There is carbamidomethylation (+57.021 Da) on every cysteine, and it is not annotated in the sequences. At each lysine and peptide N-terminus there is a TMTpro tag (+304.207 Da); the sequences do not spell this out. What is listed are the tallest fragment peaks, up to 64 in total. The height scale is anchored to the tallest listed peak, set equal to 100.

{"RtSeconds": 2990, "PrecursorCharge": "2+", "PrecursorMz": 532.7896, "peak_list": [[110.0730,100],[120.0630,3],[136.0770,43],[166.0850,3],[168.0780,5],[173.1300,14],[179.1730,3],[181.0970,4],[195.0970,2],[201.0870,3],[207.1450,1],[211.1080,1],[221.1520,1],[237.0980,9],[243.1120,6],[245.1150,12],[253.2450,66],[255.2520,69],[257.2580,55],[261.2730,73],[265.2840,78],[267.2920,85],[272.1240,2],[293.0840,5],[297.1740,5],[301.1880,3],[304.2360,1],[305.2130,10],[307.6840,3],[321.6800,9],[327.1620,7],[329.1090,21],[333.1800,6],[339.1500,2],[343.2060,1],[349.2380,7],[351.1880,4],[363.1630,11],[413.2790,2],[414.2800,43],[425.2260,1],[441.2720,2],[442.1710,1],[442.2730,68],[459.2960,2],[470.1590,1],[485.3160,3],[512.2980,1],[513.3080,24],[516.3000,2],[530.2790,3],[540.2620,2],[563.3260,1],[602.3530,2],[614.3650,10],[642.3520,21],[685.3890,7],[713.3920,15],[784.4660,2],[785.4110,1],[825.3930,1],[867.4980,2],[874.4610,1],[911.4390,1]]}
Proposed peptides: {"HAEAVAY": 0.80, "something else": 0.20}
Neutral mass: 1063.565 Da
Assignments: b1 at 442.27, b2 at 513.31, b3 at 642.35, b4 at 713.39, a1 at 414.28, a2 at 485.32, a3 at 614.37, internal AEA at 272.12, Imm-H at 110.07, Imm-Y at 136.08, cleaved tag at 305.21

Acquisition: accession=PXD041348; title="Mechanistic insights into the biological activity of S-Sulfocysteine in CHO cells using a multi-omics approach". The biological material was derived from Cricetulus griseus. Sample conditions: run type: fraction series; strain: CHO-K1 GS; material: cells; extract: tryptic peptides, high pH reversed-phase fraction; fraction: fraction 1. The sample was digested using trypsin. Acquisition instrument: timsTOF Pro.